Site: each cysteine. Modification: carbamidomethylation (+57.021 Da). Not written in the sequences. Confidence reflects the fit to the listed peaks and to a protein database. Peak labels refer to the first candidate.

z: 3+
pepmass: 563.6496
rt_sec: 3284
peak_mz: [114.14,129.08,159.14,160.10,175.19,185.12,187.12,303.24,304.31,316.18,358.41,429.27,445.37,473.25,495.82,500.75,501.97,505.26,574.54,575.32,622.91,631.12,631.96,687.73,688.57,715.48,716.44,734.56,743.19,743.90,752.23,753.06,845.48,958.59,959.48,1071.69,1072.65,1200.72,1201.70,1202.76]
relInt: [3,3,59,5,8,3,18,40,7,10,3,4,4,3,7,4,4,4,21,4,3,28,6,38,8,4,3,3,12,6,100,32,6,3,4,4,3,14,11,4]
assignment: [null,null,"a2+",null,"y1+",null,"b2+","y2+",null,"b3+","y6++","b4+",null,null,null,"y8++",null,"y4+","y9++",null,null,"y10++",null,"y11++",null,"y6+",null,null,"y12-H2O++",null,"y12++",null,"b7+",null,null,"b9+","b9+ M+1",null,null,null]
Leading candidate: SVELLFREPLSDKR (99%)
Modifications: none | Molecular formula: C75H125N21O23 | Monoisotopic mass: 1687.9257 Da | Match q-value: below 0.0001 | Species: Toxoplasma gondii | Measured neutral mass: 1687.927 Da | Order taken from the database: S1-V2, S11-D12

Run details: In terms of species, the sample is from Toxoplasma gondii. Proteolytic enzyme: trypsin. Mass spectrometer: Orbitrap Eclipse. Fragment tolerance: 0.5 m/z.